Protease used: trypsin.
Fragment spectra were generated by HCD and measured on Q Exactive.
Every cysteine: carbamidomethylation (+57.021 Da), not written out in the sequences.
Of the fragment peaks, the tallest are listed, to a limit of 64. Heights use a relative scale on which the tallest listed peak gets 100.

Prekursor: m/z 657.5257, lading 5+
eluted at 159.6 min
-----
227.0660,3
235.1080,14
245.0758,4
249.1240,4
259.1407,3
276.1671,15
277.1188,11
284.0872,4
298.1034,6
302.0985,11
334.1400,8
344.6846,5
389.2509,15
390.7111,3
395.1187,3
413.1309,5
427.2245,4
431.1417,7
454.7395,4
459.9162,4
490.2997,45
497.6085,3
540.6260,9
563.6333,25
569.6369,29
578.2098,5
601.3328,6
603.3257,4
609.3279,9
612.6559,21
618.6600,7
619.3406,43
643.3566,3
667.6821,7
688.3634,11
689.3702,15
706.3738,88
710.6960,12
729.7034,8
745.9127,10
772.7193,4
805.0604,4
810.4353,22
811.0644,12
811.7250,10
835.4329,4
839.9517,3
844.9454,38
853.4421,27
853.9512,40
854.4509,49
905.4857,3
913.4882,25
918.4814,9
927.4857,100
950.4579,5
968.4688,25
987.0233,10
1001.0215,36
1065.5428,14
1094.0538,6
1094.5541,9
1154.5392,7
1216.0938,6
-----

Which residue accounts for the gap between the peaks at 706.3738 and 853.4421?
The separation is 147.0683, consistent with phenylalanine (F) at residue mass 147.0684.

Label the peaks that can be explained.
276.1671 y2+
389.2509 y3+
490.2997 y4+
619.3406 y5+
706.3738 y6+
853.4421 y7+
427.2245 y7++
968.4688 y8+
1154.5392 y10+
643.3566 b6+
390.7111 b7++
454.7395 b8++
689.3702 b12++
459.9162 b12+++
745.9127 b13++
497.6085 b13+++
810.4353 b14++
540.6260 b14+++
853.9512 b15++
569.6369 b15+++
927.4857 b16++
618.6600 b16+++
1001.0215 b17++
667.6821 b17+++
1065.5428 b18++
710.6960 b18+++
1094.0538 b19++
729.7034 b19+++
772.7193 b20+++
1216.0938 b21++
811.0644 b21+++
259.1407 y2-NH3+
601.3328 y5-H2O+
688.3634 y6-H2O+
344.6846 y6-H2O++
835.4329 y7-H2O+
950.4579 y8-H2O+
844.9454 b15-H2O++
918.4814 b16-H2O++
227.0660 internal ED-H2O
235.1080 internal SF
245.0758 internal ED
249.1240 internal FE-CO
277.1188 internal FE
284.0872 internal GED-H2O
302.0985 internal GED
334.1400 internal FEG
431.1417 internal EGED
854.4509 b15++ M+1
1094.5541 b19++ M+1

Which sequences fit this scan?
#1 RALSSQHQARIEIESFFEGEDFSETLTR (prob. 0.99)